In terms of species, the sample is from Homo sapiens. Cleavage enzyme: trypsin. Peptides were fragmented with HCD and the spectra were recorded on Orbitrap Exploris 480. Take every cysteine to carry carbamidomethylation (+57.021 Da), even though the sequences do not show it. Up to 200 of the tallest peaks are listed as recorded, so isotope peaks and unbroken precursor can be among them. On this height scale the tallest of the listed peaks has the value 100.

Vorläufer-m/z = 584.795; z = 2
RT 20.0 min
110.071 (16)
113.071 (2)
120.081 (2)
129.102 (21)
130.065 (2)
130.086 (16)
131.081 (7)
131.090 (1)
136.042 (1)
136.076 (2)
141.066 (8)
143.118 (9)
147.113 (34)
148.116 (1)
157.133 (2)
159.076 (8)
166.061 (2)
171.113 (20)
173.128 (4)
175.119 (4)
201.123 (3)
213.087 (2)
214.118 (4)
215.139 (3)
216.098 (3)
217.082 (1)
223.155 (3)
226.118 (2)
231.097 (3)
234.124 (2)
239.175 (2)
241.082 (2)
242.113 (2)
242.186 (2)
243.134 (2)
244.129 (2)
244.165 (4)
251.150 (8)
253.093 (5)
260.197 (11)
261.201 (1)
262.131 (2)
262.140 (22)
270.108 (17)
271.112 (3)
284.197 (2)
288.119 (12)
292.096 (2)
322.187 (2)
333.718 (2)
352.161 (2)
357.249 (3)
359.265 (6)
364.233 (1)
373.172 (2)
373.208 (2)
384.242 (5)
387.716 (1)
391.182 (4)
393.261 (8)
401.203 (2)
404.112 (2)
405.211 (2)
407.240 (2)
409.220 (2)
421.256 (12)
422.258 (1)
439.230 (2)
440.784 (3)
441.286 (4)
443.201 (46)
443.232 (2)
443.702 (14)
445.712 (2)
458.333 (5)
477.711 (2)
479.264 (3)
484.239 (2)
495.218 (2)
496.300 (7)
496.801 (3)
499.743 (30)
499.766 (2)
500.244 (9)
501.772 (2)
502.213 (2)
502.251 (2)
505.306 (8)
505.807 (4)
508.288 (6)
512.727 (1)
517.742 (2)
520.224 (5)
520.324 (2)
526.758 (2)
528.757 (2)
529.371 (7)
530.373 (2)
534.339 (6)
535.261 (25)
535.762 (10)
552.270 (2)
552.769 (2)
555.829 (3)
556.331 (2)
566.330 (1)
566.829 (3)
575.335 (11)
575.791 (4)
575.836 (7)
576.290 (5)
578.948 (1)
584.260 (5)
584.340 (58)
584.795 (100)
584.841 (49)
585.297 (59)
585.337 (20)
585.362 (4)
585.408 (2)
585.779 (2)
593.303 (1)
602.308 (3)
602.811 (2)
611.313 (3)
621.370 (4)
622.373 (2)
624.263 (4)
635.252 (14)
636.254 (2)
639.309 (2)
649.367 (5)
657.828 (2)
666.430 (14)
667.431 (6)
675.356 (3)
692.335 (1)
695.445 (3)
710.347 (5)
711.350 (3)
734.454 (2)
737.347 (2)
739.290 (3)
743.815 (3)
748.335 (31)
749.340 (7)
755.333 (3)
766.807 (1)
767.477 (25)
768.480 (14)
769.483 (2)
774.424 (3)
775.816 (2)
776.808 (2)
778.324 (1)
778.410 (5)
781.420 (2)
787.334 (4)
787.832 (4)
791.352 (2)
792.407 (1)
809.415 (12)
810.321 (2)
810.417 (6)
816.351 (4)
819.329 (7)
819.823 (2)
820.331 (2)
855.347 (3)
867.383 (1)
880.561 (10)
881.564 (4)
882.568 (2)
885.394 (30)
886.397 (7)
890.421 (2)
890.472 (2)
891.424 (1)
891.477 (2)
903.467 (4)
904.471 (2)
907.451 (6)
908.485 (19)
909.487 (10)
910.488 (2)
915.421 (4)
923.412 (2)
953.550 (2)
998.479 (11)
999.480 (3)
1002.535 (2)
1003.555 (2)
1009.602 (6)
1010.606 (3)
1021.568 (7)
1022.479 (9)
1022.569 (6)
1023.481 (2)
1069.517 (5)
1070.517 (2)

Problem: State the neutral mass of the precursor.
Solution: 1167.575 Da. Working: subtract the proton mass 1.00728 from the m/z, then multiply by 2.

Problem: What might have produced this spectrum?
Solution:
#1 VALHLDEEDK	99%

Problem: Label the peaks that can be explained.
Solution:
- prec(2+), 584.795
- prec(2+)+i, 585.297
- y7(2+), 443.201
- y1, 147.113
- y6, 748.335
- y8(2+), 499.743
- y7, 885.394
- y9(2+), 535.261
- y2, 262.140
- y1-H2O, 129.102
- b2, 171.113
- y1-NH3, 130.086
- imm(H), 110.071
- y7(2+)+i, 443.702
- y5, 635.252
- b4, 421.256
- y8, 998.479
- y9(2+)+i, 535.762
- b9, 1022.479
- y8(2+)+i, 500.244
- a2, 143.118
- internal LH, 251.150
- a4, 393.261
- y6+i, 749.340
- y7+i, 886.397
- b8, 907.451
- b5, 534.339
- b7, 778.410
- prec-H2O(2+)+i, 576.290
- y4, 520.224
- b6, 649.367
- y9, 1069.517
- prec-H2O(2+), 575.791
- a6, 621.370
- y3, 391.182
- internal LH-CO, 223.155
- y8+i, 999.480
- internal LHLD, 479.264
- y9+i, 1070.517
- y5+i, 636.254
- b3, 284.197
- b9+i, 1023.481
- y2-H2O, 244.129
- y4-H2O, 502.213
- y3-H2O, 373.172
- a6+i, 622.373
- internal ALH, 322.187
- internal HLDE, 495.218
- y7-H2O, 867.383
- internal LHL, 364.233
- y1-NH3+i, 131.090
- y1+i, 148.116
- b4+i, 422.258
Probable co-eluting peptide: GTEITHAVVIK, 2+, precursor 584.34. Ions: b2 159.076, y2 260.197, b3 288.119, y3 359.265, b4 401.203, y4 458.333, b5 502.251, y5 529.371, b6 639.309, y6 666.430, b7 710.347, y7 767.477, b8 809.415, y8 880.561, b9 908.485, y9 1009.602, b10 1021.568